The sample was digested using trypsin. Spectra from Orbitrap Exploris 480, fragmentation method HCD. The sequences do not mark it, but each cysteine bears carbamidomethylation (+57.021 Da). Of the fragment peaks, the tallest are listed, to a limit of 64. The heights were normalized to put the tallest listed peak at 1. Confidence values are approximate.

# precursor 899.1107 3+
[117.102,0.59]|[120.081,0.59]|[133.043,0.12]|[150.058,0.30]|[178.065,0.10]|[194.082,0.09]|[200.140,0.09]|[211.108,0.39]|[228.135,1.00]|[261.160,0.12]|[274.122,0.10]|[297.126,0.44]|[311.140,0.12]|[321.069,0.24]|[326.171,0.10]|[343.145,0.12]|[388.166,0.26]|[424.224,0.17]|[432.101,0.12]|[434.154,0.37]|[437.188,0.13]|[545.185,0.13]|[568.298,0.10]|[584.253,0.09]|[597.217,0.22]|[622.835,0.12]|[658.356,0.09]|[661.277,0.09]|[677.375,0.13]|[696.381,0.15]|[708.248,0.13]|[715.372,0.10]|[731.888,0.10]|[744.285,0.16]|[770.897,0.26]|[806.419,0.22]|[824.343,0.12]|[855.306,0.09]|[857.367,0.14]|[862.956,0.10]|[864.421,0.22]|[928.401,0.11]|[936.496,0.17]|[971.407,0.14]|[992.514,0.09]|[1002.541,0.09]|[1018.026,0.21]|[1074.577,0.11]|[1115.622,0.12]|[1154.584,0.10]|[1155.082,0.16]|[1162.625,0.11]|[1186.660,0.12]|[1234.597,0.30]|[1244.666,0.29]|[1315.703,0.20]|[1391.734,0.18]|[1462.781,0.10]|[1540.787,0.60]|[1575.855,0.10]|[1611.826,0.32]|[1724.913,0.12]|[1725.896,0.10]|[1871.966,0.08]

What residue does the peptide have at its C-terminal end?
Methionine, written M.

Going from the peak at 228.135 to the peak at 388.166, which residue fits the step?
The separation is 160.031, consistent with cysteine (C) with carbamidomethylation at residue mass 160.031.

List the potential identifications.
#1 VQCCLYFIAPSGHGLKPLDIEFM (0.99)

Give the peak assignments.
imm. F (120.081), imm. C(cam) (133.043), y1 (150.058), a2 (200.140), b2-NH3 (211.108), b2 (228.135), internal FI (261.160), internal CL (274.122), y2 (297.126), internal YF (311.140), internal CC (321.069), internal PLD (326.171), b3 (388.166), internal LYF (424.224), internal CCL (434.154), internal CLY (437.188), internal PLDIE (568.298), internal CLYF (584.253), internal CCLY (597.217), b5 (661.277), internal PLDIEF (715.372), y14++ (770.897), y15++ (806.419), b6 (824.343), y16++ (862.956), y7 (864.421), y17++ (936.496), b7 (971.407), y8 (992.514), y18++ (1018.026), y19++ (1074.577), y20++ (1154.584), y20++ 13C (1155.082), y10 (1162.625), y21++ (1234.597), y14 (1540.787), y15 (1611.826), y16 (1724.913), y17 (1871.966)

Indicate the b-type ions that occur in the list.
b2, b3, b5, b6 and b7.

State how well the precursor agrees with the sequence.
The theoretical m/z is 899.1076, which gives an error of +3.5 ppm.